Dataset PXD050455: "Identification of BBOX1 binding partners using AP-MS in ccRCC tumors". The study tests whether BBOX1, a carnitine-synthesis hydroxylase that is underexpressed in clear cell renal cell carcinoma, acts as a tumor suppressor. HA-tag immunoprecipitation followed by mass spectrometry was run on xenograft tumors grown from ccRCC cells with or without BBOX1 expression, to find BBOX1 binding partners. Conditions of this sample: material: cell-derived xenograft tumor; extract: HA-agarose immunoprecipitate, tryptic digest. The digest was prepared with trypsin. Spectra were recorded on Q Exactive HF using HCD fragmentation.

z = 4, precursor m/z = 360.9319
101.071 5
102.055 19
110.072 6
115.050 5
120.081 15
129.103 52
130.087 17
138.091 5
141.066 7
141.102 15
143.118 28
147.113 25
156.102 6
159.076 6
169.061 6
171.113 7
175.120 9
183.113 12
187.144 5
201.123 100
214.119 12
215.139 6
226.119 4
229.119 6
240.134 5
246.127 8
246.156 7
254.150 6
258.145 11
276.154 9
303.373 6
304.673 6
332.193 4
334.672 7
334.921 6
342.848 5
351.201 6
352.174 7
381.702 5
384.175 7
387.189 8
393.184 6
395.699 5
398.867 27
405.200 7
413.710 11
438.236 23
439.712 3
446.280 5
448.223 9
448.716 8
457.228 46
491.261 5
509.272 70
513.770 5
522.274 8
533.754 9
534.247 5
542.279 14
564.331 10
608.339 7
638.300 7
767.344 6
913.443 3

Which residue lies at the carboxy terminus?
Lysine, K.

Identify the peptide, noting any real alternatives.
DLEGLSQRHEEK, confident

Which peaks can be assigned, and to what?
101.071: immonium Q
102.055: immonium E
110.072: immonium H
129.103: y1-H2O+
130.087: y1-NH3+
147.113: y1+
201.123: a2+
229.119: b2+
258.145: y2-H2O+
276.154: y2+
342.848: y8+++
387.189: y3-H2O+
405.200: y3+
413.710: y6++
448.223: y7-H2O++
448.716: y7-NH3++
457.228: y7++
513.770: y8++
542.279: y9++
913.443: y7+

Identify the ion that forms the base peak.
m/z 201.123 is labelled a2+, which refers to the first 2 residues (DL), charge 1+, minus CO.

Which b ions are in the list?
b2.

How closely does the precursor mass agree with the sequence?
The m/z calculates to 360.9324, so the error is -1.4 ppm.